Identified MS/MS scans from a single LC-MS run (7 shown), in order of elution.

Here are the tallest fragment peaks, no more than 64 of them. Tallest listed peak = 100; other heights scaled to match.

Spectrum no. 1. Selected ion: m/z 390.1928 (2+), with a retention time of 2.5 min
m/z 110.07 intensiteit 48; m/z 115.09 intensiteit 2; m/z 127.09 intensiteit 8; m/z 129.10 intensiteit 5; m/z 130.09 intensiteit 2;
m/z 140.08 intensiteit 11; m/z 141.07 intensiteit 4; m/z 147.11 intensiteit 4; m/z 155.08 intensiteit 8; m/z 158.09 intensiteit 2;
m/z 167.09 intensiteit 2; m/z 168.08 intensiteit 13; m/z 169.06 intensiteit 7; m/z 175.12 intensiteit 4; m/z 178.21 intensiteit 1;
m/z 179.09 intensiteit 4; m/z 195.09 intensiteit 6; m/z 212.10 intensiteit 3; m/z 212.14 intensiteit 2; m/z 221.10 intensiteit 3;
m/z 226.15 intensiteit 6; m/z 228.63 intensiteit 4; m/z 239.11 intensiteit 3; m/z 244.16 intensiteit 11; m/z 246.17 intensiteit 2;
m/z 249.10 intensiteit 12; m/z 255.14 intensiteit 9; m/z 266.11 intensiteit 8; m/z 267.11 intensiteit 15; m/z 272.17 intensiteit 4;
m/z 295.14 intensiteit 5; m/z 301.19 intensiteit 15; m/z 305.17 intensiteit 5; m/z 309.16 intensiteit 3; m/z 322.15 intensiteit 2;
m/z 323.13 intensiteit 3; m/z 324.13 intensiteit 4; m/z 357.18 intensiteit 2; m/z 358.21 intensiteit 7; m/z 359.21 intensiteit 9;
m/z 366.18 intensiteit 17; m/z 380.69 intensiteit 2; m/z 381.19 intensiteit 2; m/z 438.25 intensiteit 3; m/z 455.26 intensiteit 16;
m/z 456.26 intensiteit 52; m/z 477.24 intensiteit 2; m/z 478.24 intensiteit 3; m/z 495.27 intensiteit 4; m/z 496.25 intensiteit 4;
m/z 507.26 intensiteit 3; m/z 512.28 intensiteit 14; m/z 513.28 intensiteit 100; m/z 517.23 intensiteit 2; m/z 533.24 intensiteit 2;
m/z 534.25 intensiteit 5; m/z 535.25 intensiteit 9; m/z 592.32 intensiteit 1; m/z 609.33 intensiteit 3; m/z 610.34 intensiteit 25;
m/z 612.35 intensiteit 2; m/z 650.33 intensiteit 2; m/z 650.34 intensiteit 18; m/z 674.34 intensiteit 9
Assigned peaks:
110.07 → imm(H)
127.09 → int. GP-CO
155.08 → int. GP
158.09 → y1-NH3
167.09 → int. HG-CO
175.12 → y1
195.09 → int. HG
228.63 → y4(2+)
239.11 → a2
249.10 → b2-H2O
255.14 → y2-NH3
267.11 → b2
272.17 → y2
324.13 → b3
359.21 → y3
381.19 → precursor-H2O(2+)
438.25 → y4-H2O
456.26 → y4
495.27 → y5-H2O
496.25 → y5-NH3
513.28 → y5
650.34 → y6
Rank 1: [Acetyl]-SHGPSPR - 0.99
Error: -1.5 ppm | Explained intensity: 57% | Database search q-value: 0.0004 | Residues whose order the peaks leave open: none

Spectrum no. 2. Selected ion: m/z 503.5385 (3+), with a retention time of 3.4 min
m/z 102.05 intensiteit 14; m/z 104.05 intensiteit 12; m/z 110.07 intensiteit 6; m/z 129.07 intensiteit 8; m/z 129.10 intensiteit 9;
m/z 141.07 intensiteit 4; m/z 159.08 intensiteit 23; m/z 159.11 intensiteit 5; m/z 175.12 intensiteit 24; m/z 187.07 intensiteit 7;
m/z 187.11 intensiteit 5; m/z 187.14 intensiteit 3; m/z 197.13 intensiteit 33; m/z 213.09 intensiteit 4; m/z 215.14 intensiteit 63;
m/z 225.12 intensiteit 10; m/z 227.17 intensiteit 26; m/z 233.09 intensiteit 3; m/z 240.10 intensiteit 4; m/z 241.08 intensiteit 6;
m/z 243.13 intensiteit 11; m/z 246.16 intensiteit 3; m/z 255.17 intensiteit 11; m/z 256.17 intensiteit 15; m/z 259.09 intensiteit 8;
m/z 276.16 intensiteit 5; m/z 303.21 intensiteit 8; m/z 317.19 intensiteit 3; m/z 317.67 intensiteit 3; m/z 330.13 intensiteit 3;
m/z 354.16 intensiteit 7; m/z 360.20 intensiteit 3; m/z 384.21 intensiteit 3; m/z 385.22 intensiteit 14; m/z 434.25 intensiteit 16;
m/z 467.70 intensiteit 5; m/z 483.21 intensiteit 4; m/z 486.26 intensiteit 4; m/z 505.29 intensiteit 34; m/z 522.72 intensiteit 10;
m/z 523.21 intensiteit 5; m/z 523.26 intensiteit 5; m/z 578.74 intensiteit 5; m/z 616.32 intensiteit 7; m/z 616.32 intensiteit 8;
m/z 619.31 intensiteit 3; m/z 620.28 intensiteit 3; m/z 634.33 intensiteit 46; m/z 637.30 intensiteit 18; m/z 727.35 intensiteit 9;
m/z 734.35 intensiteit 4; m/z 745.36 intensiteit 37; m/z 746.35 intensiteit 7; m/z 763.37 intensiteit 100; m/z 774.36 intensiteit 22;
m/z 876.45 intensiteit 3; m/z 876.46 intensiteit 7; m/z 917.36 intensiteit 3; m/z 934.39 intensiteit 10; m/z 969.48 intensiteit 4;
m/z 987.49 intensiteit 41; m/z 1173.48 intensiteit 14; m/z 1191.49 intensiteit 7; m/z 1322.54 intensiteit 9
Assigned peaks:
102.05 → imm(E)
104.05 → imm(M)
110.07 → imm(H)
159.08 → a2
175.12 → y1
187.07 → b2
246.16 → y2
360.20 → y3
467.70 → y7(2+)
523.21 → y8-NH3(2+)
523.26 → y4
620.28 → y5-NH3
637.30 → y5
774.36 → y6
917.36 → y7-NH3
934.39 → y7
1173.48 → y9-H2O
1191.49 → y9
1322.54 → y10
Rank 1: DAMEQC[Carbamidomethyl]HNYNAR - 0.99
Error: +0.3 ppm | Explained intensity: 24% | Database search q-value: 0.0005 | Residues whose order the peaks leave open: D1-A2, E4-Q5

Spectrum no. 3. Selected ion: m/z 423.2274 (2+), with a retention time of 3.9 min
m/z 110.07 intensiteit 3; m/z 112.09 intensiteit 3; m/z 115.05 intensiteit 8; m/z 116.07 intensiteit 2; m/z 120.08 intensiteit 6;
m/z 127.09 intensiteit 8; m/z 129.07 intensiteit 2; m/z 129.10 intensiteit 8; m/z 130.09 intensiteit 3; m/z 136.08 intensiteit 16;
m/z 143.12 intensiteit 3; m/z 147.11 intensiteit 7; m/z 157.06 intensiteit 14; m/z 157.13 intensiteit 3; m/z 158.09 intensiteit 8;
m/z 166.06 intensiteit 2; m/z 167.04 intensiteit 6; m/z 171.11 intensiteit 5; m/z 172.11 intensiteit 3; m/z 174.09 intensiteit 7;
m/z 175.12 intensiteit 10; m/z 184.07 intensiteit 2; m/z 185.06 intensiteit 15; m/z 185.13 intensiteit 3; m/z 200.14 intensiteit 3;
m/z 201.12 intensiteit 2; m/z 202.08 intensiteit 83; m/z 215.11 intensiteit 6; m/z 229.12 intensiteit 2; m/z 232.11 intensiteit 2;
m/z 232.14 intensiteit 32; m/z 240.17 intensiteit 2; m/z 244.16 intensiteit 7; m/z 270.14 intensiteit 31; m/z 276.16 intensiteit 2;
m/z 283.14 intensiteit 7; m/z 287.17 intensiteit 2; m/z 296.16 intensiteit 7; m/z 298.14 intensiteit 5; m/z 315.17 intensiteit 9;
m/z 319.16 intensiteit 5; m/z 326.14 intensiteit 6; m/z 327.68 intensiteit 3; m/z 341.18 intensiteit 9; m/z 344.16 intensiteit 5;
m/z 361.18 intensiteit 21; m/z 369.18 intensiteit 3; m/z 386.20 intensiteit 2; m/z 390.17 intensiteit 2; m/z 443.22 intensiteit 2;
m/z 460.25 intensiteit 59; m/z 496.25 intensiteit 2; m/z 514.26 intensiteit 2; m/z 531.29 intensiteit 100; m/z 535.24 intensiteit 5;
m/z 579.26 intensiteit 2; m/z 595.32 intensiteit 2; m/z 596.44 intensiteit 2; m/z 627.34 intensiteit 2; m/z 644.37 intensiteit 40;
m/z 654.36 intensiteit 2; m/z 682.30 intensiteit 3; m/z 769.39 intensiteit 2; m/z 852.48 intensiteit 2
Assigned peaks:
112.09 → imm(R-NH3)
143.12 → int. AV-CO
157.13 → int. IA-CO
158.09 → y1-NH3
171.11 → int. AV
174.09 → a2
175.12 → y1
184.07 → b2-H2O
185.06 → b2-NH3
185.13 → int. IA
201.12 → int. VE-CO
202.08 → b2
215.11 → y2-NH3
229.12 → int. VE
232.14 → y2
287.17 → a3
298.14 → b3-NH3
315.17 → b3
344.16 → y3-NH3
361.18 → y3
369.18 → b4-NH3
386.20 → b4
443.22 → y4-NH3
460.25 → y4
514.26 → y5-NH3
531.29 → y5
627.34 → y6-NH3
644.37 → y6
Rank 1: SNIAVEGR - 0.99
Error: -0.0 ppm | Explained intensity: 69% | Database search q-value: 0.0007 | Residues whose order the peaks leave open: S1-N2

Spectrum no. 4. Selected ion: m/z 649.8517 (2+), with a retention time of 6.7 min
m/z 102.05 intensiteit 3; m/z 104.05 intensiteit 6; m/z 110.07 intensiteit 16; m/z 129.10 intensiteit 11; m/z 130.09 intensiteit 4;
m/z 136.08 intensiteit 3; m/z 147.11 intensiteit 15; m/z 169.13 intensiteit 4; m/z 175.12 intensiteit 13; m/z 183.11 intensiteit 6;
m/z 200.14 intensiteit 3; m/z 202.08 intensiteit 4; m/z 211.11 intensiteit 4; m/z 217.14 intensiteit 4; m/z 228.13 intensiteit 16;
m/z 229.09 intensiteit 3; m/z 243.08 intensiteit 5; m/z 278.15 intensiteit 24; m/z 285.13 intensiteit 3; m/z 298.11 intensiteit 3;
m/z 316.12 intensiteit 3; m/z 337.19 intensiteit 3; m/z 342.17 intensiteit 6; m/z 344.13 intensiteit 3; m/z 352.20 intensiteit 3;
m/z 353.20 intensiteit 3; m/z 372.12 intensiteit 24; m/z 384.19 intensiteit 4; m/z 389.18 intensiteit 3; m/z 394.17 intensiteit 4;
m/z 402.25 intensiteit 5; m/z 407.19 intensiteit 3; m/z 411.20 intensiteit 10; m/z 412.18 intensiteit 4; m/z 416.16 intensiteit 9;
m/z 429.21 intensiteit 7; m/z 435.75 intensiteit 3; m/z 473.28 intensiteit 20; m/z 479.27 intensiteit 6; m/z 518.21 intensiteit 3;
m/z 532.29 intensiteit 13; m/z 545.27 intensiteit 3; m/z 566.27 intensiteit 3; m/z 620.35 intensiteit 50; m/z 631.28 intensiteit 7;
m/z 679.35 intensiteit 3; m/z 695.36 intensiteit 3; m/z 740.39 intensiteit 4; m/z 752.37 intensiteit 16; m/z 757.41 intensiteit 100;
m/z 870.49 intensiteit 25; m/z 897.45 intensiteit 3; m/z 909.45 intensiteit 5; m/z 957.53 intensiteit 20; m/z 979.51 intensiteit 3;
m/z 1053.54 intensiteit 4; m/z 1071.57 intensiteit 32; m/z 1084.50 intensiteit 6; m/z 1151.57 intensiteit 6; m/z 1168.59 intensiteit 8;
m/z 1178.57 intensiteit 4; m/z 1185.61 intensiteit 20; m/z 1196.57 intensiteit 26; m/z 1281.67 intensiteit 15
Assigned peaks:
110.07 → imm(H)
175.12 → y1
200.14 → a2
202.08 → int. NS
211.11 → b2-NH3
228.13 → b2
229.09 → int. NN
285.13 → int. HF
298.11 → int. NNS-H2O
316.12 → int. NNS
342.17 → b3
402.25 → y3
411.20 → b4-H2O
412.18 → b4-NH3
429.21 → b4
435.75 → y7(2+)
473.28 → y4
479.27 → y8(2+)
620.35 → y5
679.35 → b6
740.39 → y6-NH3
757.41 → y6
870.49 → y7
897.45 → b8
957.53 → y8
1053.54 → y9-H2O
1071.57 → y9
1168.59 → y10-NH3
1185.61 → y10
Rank 1: LNNSLHFAQVR - 0.99
Error: -0.2 ppm | Explained intensity: 61% | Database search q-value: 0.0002 | Residues whose order the peaks leave open: Q9-V10

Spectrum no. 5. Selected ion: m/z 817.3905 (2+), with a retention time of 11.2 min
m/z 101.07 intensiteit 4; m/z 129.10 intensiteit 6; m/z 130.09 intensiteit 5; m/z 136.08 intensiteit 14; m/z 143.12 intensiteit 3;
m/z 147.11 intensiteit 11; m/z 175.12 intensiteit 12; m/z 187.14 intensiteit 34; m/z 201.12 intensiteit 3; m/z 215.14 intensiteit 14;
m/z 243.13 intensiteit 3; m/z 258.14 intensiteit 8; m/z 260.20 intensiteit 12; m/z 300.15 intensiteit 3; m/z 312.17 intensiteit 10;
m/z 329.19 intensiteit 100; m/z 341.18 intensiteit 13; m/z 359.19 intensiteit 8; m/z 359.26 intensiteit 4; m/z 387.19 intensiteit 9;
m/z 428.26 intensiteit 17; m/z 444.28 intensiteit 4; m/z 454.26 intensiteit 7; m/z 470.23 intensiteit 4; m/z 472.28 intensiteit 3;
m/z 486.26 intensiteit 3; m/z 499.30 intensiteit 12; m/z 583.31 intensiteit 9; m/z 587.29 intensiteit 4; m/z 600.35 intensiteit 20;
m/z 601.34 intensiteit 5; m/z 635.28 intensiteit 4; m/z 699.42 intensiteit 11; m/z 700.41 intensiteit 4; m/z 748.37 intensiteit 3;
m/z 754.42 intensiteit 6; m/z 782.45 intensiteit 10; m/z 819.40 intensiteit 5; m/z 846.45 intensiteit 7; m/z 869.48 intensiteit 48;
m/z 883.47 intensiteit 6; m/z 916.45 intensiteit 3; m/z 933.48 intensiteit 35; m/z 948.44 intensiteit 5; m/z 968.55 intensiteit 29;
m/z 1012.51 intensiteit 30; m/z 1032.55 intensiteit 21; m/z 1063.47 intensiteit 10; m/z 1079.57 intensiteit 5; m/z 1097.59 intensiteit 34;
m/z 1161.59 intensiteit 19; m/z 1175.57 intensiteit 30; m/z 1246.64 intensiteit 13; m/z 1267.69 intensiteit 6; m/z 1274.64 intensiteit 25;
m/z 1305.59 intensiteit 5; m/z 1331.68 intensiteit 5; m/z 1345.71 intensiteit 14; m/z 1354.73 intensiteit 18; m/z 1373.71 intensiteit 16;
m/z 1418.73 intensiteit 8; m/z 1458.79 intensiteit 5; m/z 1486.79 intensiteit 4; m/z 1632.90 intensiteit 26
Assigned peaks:
101.07 → imm(Q)
175.12 → y1
201.12 → b2
635.28 → y5
748.37 → y6
819.40 → y7
948.44 → y8
1063.47 → y9
1305.59 → y11
Rank 1: LSQELDEAIMAEER - 0.90
Error: -0.0 ppm | Explained intensity: 6% | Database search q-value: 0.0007 | Residues whose order the peaks leave open: L1-S2, E4-L5, M10-E13

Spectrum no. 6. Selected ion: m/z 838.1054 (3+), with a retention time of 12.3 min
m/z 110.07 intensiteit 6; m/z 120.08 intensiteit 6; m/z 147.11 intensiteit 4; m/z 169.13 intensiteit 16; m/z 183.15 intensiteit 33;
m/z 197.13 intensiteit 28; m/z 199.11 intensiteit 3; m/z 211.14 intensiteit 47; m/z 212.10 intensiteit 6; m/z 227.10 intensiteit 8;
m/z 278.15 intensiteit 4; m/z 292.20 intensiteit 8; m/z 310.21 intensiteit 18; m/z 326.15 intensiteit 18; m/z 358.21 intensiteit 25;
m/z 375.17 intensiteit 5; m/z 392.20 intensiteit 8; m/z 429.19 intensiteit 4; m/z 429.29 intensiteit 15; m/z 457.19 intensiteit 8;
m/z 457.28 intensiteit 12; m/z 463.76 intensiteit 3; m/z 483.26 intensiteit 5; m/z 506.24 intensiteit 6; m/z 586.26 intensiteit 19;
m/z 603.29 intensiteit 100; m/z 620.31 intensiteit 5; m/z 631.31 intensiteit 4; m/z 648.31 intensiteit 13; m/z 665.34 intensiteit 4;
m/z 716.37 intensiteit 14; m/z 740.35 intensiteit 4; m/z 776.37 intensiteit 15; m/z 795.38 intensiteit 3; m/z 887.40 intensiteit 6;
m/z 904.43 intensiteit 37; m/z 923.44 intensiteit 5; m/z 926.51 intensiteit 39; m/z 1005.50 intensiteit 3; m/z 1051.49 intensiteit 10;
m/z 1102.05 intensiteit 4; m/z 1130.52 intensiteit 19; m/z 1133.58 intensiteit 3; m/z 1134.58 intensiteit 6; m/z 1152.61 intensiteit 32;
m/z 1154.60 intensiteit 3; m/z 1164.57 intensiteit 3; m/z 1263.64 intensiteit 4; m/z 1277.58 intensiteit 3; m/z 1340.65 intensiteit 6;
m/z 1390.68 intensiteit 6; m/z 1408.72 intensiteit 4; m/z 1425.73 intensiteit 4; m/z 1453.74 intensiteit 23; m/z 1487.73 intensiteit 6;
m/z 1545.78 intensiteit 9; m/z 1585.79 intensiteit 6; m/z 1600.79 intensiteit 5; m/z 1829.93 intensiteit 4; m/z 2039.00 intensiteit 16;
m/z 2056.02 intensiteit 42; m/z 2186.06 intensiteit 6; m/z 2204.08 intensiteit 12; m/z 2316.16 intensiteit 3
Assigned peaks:
110.07 → imm(H)
120.08 → imm(F)
147.11 → y1
169.13 → a2
183.15 → int. PL-CO
197.13 → b2
199.11 → int. PE-CO
211.14 → int. PL
212.10 → int. PN
227.10 → int. PE
278.15 → y2
292.20 → b3-H2O
310.21 → b3
326.15 → int. PNN
358.21 → int. PLF
375.17 → y3-NH3
392.20 → y3
429.29 → a4
457.19 → int. PNNM
457.28 → b4
463.76 → y8(2+)
506.24 → y4
586.26 → y5-NH3
603.29 → y5
648.31 → int. PENGLH
716.37 → y6
926.51 → y8
1102.05 → y19(2+)
1152.61 → y10
1263.64 → y11-NH3
1408.72 → y12
1545.78 → y13
1829.93 → y16
2039.00 → y18-NH3
2056.02 → y18
2186.06 → y19-NH3
2316.16 → y20
Rank 1: VPLFPENGLHQQPEPLLPNNMK - 0.99
Error: -0.0 ppm | Explained intensity: 74% | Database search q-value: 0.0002 | Residues whose order the peaks leave open: V1-P2, P5-E6, N7-L9, P13-E14, P15-L16

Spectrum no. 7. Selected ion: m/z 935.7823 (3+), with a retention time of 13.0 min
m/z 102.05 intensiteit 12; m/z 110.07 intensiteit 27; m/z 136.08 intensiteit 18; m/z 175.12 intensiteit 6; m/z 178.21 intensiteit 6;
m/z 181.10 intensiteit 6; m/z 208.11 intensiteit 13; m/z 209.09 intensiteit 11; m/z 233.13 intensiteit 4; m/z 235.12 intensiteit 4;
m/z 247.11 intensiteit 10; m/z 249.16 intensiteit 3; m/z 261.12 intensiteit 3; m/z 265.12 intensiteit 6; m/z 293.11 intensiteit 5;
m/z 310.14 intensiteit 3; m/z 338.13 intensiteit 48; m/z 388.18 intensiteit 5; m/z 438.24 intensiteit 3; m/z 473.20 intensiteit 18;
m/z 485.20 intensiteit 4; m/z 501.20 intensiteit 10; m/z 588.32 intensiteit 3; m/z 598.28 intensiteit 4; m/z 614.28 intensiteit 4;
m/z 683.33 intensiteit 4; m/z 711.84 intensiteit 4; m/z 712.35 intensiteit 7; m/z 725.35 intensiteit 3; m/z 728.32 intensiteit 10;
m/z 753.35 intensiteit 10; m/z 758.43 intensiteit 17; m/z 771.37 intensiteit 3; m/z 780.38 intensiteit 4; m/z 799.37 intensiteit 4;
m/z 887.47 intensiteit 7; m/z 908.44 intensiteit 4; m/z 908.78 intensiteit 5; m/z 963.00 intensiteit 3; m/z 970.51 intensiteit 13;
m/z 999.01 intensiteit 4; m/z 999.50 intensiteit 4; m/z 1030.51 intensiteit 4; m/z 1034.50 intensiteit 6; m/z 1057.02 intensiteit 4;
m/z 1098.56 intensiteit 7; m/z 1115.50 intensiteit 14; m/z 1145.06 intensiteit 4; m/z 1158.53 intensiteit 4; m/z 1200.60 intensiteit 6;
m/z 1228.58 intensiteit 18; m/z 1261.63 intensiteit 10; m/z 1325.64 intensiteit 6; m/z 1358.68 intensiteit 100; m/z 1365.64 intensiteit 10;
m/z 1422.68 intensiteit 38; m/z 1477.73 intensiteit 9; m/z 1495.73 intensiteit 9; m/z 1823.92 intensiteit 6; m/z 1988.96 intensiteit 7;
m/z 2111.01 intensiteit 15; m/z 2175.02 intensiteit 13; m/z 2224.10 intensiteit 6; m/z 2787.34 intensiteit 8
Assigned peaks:
102.05 → imm(E)
110.07 → imm(H)
136.08 → imm(Y)
175.12 → y1
208.11 → b2-H2O
209.09 → b2-NH3
233.13 → int. PY-CO
235.12 → int. HP
261.12 → int. PY
265.12 → int. EY-CO
293.11 → int. EY
338.13 → b3-NH3
501.20 → b4-NH3
588.32 → y4
614.28 → b5-NH3
683.33 → b13-H2O(2+)
711.84 → y11(2+)
728.32 → b6-H2O
758.43 → y6
771.37 → y12-H2O(2+)
780.38 → y12(2+)
799.37 → b7-H2O
887.47 → y7
970.51 → y8-CH4SO
1030.51 → y18(2+)
1034.50 → y8
1115.50 → b11-H2O
1228.58 → b12-H2O
1261.63 → y10-CH4SO
1325.64 → y10
1358.68 → y11-CH4SO
1365.64 → b13-H2O
1422.68 → y11
1495.73 → y12-CH4SO
1823.92 → y16-CH4SO
1988.96 → y17
2175.02 → y19
2224.10 → y20-CH4SO
Rank 1: QPEYLDATGGTLHPYQM[Oxidation]EGLNWLR - 0.90
Error: +0.8 ppm | Explained intensity: 75% | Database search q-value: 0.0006 | Residues whose order the peaks leave open: Q1-L5, T8-L12, Y15-Q16, G19-L20, N21-L23

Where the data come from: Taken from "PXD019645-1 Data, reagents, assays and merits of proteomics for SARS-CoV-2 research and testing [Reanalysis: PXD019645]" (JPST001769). Digestion protease: trypsin. Measurements were performed with Orbitrap Fusion Lumos as the instrument.